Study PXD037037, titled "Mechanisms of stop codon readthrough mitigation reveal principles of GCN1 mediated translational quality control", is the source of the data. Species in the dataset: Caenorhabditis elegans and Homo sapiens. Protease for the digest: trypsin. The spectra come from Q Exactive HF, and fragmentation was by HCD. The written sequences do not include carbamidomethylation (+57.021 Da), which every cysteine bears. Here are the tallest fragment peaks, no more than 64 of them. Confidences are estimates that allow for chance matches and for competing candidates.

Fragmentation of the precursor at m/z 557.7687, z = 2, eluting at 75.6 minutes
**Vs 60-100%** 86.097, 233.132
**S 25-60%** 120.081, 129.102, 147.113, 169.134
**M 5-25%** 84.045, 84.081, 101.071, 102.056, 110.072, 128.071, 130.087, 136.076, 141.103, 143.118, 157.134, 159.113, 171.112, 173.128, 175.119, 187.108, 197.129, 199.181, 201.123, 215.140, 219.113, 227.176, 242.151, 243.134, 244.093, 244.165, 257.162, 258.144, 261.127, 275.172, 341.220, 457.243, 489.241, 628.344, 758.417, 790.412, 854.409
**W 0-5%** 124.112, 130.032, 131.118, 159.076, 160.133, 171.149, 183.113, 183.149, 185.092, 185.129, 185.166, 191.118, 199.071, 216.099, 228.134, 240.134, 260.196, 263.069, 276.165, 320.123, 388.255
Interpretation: M(+15.99)IGFDM(+15.99)IQK [99%]
Formula: C48H79N11O15S2; Precursor mass error: +2.7 ppm; Intensity explained: 51%; Protein's organism: Caenorhabditis elegans; Order not fixed by the main ion series: M1-I2, G3-M6
Peak annotations: 84.045: imm Q-NH3, 84.081: imm K-NH3, 86.097: imm L/I, 101.071: imm Q, 120.081: imm F, 129.102: y1-H2O, 130.087: y1-NH3, 147.113: y1, 197.129: b2-CH4SO, 233.132: a2, 257.162: y2-H2O, 258.144: y2-NH3, 261.127: b2, 275.172: y2, 320.123: internal GFD, 388.255: y3, 790.412: y7-CH4SO, 854.409: y7